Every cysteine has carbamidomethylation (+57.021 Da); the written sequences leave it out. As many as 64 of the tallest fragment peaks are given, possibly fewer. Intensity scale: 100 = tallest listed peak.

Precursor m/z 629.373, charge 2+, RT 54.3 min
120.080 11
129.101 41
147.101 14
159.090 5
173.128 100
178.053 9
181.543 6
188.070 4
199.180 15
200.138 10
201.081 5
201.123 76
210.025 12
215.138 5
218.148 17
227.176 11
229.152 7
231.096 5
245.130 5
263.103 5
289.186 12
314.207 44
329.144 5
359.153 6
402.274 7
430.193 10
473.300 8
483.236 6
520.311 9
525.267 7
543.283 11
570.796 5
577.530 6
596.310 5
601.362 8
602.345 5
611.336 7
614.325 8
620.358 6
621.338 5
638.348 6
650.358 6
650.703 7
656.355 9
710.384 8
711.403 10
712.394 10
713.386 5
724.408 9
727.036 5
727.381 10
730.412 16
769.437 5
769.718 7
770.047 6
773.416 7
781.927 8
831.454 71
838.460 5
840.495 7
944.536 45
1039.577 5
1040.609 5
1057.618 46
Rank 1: SILLTEQALAKA
Confidence: firm
Chemical formula: C56H100N14O18
Calculated mass: 1256.7340 Da
Share of listed intensity explained: 65%
Species: Homo sapiens
Observed mass: 1256.731 Da
Identified fragments:
- a2, 173.128
- b2, 201.123
- y8, 831.454
- y10, 1057.618
- y9, 944.536
- b3, 314.207
- y2, 218.148
- y7, 730.412
- internal-IL-CO, 199.180
- y3, 289.186
- internal-IL, 227.176
- y2-H2O, 200.138
- internal-TEQA, 430.193
- y7-H2O, 712.394
- y10-H2O(2+), 520.311
- y6, 601.362
- y5, 473.300
- y4, 402.274
- internal-TEQ, 359.153
- precursor-H2O(2+), 620.358
- b10, 1040.609
- b8-H2O, 838.460
- internal-TE, 231.096
- internal-EQA, 329.144
- internal-LT, 215.138
- y7-NH3, 713.386

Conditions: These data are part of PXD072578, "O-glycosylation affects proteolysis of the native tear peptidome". Species sampled: Homo sapiens. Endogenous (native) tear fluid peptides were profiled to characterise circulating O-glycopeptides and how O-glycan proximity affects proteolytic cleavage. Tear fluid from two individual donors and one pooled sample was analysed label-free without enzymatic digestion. Sample details: material: tear fluid; extract: endogenous peptides (10 kDa filtrate). Take into account that no protease digestion was applied to these peptides. Spectra from Orbitrap Eclipse, fragmentation method HCD.